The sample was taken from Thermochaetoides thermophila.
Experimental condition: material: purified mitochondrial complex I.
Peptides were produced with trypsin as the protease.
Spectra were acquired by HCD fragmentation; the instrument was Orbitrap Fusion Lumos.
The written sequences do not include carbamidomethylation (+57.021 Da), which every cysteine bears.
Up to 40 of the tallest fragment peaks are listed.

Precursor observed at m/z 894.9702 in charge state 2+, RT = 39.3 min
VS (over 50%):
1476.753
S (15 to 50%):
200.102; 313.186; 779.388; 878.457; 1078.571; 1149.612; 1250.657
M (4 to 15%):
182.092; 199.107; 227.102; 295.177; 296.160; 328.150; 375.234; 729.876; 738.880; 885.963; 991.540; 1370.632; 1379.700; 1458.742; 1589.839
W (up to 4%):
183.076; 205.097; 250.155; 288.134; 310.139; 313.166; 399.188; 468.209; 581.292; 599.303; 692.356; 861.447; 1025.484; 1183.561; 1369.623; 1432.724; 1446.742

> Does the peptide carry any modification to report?
Negative.

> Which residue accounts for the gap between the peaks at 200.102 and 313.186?
The observed gap, 113.084, agrees with the residue mass of leucine or isoleucine (L/I), 113.084.

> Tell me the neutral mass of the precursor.
1787.926 Da = 2 × (m/z − 1.00728).

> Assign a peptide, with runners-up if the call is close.
QALPETASLVSSTELSR, 0.99

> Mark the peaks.
182.092: b2-H2O, 183.076: b2-NH3, 199.107: int(PE-CO), 200.102: b2, 227.102: int(PE), 295.177: b3-H2O, 296.160: b3-NH3, 310.139: int(PET-H2O), 313.186: b3, 328.150: int(PET), 375.234: y3, 399.188: int(PETA), 599.303: int(PETASL), 692.356: y6, 729.876: y14-H2O²⁺, 738.880: y14²⁺, 779.388: y7, 878.457: y8, 885.963: prec-H2O²⁺, 991.540: y9, 1078.571: y10, 1149.612: y11, 1250.657: y12, 1379.700: y13, 1458.742: y14-H2O, 1476.753: y14, 1589.839: y15

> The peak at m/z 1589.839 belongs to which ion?
Identity of m/z 1589.839: y15 - the last 15 residues (LPETASLVSSTELSR), charge 1+.

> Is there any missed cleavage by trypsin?
Count: 0.

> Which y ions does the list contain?
y3, y6, y7, y8, y9, y10, y11, y12, y13, y14 and y15.